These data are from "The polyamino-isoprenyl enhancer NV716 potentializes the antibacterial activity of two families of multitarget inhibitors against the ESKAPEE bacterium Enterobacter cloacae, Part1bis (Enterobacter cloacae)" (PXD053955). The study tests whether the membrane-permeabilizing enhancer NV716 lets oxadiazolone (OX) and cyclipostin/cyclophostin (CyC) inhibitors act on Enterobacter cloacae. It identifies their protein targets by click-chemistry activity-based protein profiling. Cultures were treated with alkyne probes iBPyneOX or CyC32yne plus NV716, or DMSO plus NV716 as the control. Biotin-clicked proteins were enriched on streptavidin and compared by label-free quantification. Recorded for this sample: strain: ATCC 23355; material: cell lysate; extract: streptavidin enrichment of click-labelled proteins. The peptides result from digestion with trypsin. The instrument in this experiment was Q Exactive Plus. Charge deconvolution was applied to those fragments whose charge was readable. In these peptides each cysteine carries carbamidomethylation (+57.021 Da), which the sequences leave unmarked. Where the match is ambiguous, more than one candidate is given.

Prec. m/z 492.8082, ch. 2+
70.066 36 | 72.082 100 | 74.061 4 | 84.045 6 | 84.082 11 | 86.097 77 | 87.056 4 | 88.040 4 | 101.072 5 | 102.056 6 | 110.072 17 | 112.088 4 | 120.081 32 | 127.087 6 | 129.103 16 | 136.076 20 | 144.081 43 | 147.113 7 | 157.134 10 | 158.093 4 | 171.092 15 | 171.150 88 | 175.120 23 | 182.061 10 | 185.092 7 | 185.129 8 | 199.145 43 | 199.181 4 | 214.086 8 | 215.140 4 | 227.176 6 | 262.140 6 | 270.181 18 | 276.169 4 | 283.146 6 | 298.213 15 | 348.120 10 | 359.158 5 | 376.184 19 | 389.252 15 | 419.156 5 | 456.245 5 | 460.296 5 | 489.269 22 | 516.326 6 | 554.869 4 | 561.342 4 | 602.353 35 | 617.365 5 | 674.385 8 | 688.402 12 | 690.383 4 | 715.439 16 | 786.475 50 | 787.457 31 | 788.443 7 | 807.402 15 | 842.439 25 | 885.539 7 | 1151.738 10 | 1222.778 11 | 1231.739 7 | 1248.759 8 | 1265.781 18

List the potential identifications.
VVAILLNDK
Match confidence: 99%
Not ruled out: none

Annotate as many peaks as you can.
{"72.082": "Imm-V", "84.082": "Imm-K-17", "86.097": "Imm-L/I", "87.056": "Imm-N", "88.040": "Imm-D", "129.103": "y1-18", "147.113": "y1", "157.134": "internal-AI-28", "171.150": "a2", "185.129": "internal-AI", "199.145": "b2", "199.181": "internal-IL-28", "227.176": "internal-IL", "262.140": "y2", "270.181": "b3", "298.213": "internal-AIL", "359.158": "y3-17", "376.184": "y3", "456.245": "internal-LLND", "489.269": "y4", "602.353": "y5", "715.439": "y6", "786.475": "y7", "885.539": "y8"}

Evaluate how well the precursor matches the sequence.
The error is +0.3 ppm relative to the theoretical m/z of 492.8080.

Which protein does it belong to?
Catalase (DA103_10010, A0A2T4Y1M2), residues 598 to 606 (other genes whose proteins hold it: 7).